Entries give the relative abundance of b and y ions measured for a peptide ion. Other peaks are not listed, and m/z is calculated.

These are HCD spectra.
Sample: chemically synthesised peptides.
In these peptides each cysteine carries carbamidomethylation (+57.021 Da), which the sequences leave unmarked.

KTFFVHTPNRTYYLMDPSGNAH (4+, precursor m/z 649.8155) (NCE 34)
    mz=156.077 int=999 [y1]
    mz=227.114 int=134 [y2]
    mz=291.635 int=317 [y6^2]
    mz=341.157 int=31 [y3]
    mz=380.711 int=92 [b6^2]
    mz=398.178 int=112 [y4]
    mz=485.210 int=230 [y5]
    mz=552.616 int=23 [b13^3]
    mz=582.263 int=650 [y6]
    mz=623.355 int=107 [b5]
    mz=697.290 int=121 [y7]
    mz=746.888 int=137 [b12^2]
    mz=760.414 int=43 [b6]
    mz=823.387 int=38 [y21^3]
    mz=828.420 int=172 [b13^2]
    mz=861.462 int=41 [b7]
    mz=868.396 int=102 [y15^2]
    mz=884.962 int=92 [b14^2]
    mz=1007.996 int=46 [b16^2]

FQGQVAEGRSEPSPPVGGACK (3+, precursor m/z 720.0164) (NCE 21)
    mz=276.134 int=398 [b2]
    mz=333.156 int=44 [b3]
    mz=393.202 int=155 [y8^2]
    mz=461.214 int=81 [b4]
    mz=485.245 int=169 [y10^2]
    mz=560.283 int=72 [b5]
    mz=595.283 int=149 [b11^2]
    mz=631.320 int=19 [b6]
    mz=671.333 int=73 [y13^2]
    mz=687.326 int=62 [b13^2]
    mz=688.345 int=63 [y7]
    mz=699.843 int=104 [y14^2]
    mz=760.362 int=23 [b7]
    mz=764.365 int=107 [y15^2]
    mz=785.397 int=85 [y8]
    mz=799.883 int=350 [y16^2]
    mz=833.913 int=18 [b16^2]
    mz=849.417 int=227 [y17^2]
    mz=913.447 int=71 [y18^2]
    mz=941.957 int=999 [y19^2]
    mz=969.482 int=97 [y10]
    mz=1005.987 int=16 [y20^2]
    mz=1006.468 int=29 [b20^2]
    mz=1098.525 int=17 [y11]
    mz=1189.560 int=60 [b11]
    mz=1373.644 int=22 [b13]

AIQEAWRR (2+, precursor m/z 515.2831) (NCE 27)
    mz=175.119 int=999 [y1]
    mz=185.128 int=468 [b2]
    mz=294.672 int=396 [y4^2]
    mz=313.187 int=308 [b3]
    mz=359.193 int=41 [y5^2]
    mz=423.222 int=914 [y6^2]
    mz=442.230 int=137 [b4]
    mz=479.764 int=238 [y7^2]
    mz=513.267 int=126 [b5]
    mz=517.299 int=115 [y3]
    mz=588.336 int=320 [y4]
    mz=717.379 int=158 [y5]
    mz=845.438 int=221 [y6]
    mz=855.447 int=651 [b7]

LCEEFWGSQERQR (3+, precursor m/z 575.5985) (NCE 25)
    mz=175.119 int=8 [y1]
    mz=230.143 int=5 [y3^2]
    mz=274.122 int=173 [b2]
    mz=303.178 int=3 [y2]
    mz=402.210 int=6 [y6^2]
    mz=403.165 int=28 [b3]
    mz=430.720 int=57 [y7^2]
    mz=459.279 int=7 [y3]
    mz=523.760 int=68 [y8^2]
    mz=532.207 int=6 [b4]
    mz=597.294 int=128 [y9^2]
    mz=661.815 int=222 [y10^2]
    mz=679.276 int=4 [b5]
    mz=726.337 int=999 [y11^2]
    mz=806.352 int=444 [y12^2]
    mz=865.355 int=3 [b6]

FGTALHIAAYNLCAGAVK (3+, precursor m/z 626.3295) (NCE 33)
    mz=147.113 int=361 [y1]
    mz=159.113 int=31 [y3^2]
    mz=205.097 int=265 [b2]
    mz=246.181 int=214 [y2]
    mz=303.157 int=48 [y6^2]
    mz=306.145 int=77 [b3]
    mz=314.166 int=88 [b6^2]
    mz=317.218 int=103 [y3]
    mz=370.708 int=66 [b7^2]
    mz=374.240 int=302 [y4]
    mz=406.227 int=50 [b8^2]
    mz=445.277 int=442 [y5]
    mz=498.253 int=34 [y9^2]
    mz=580.298 int=96 [b11^2]
    mz=605.308 int=999 [y6]
    mz=625.832 int=437 [y12^2]
    mz=627.325 int=286 [b6]
    mz=636.840 int=55 [b12^2]
    mz=694.361 int=137 [y13^2]
    mz=718.392 int=568 [y7]
    mz=740.409 int=198 [b7]
    mz=811.446 int=212 [b8]
    mz=832.435 int=460 [y8]
    mz=836.946 int=67 [y16^2]
    mz=865.456 int=200 [y17^2]
    mz=865.938 int=149 [b17^2]
    mz=882.483 int=448 [b9]
    mz=995.498 int=180 [y9]
    mz=1045.547 int=186 [b10]
    mz=1066.535 int=111 [y10]
    mz=1137.572 int=244 [y11]
    mz=1159.589 int=154 [b11]
    mz=1250.656 int=122 [y12]
    mz=1387.715 int=45 [y13]

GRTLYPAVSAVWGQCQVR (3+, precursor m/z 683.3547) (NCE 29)
    mz=158.092 int=56 [b3^2]
    mz=175.119 int=400 [y1]
    mz=344.692 int=91 [b6^2]
    mz=380.211 int=67 [b7^2]
    mz=402.246 int=63 [y3]
    mz=429.745 int=87 [b8^2]
    mz=467.222 int=207 [y7^2]
    mz=473.261 int=196 [b9^2]
    mz=508.780 int=75 [b10^2]
    mz=562.277 int=148 [y4]
    mz=591.325 int=332 [b5]
    mz=645.325 int=57 [y11^2]
    mz=651.354 int=223 [b12^2]
    mz=690.335 int=232 [y5]
    mz=747.357 int=928 [y6]
    mz=858.483 int=284 [b8]
    mz=867.443 int=68 [y15^2]
    mz=933.436 int=999 [y7]
    mz=945.515 int=315 [b9]
    mz=1016.552 int=362 [b10]
    mz=1032.504 int=282 [y8]
    mz=1115.621 int=347 [b11]
    mz=1190.573 int=95 [y10]

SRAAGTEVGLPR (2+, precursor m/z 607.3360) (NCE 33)
    mz=175.119 int=407 [y1]
    mz=244.140 int=322 [b2]
    mz=272.172 int=379 [y2]
    mz=315.178 int=75 [b3]
    mz=385.256 int=66 [y3]
    mz=386.215 int=54 [b4]
    mz=442.277 int=214 [y4]
    mz=541.346 int=676 [y5]
    mz=544.284 int=53 [b6]
    mz=563.820 int=70 [y11^2]
    mz=670.388 int=85 [y6]
    mz=673.326 int=569 [b7]
    mz=771.436 int=142 [y7]
    mz=828.457 int=530 [y8]
    mz=829.416 int=546 [b9]
    mz=899.495 int=524 [y9]
    mz=942.500 int=913 [b10]
    mz=970.532 int=999 [y10]
    mz=1039.553 int=109 [b11]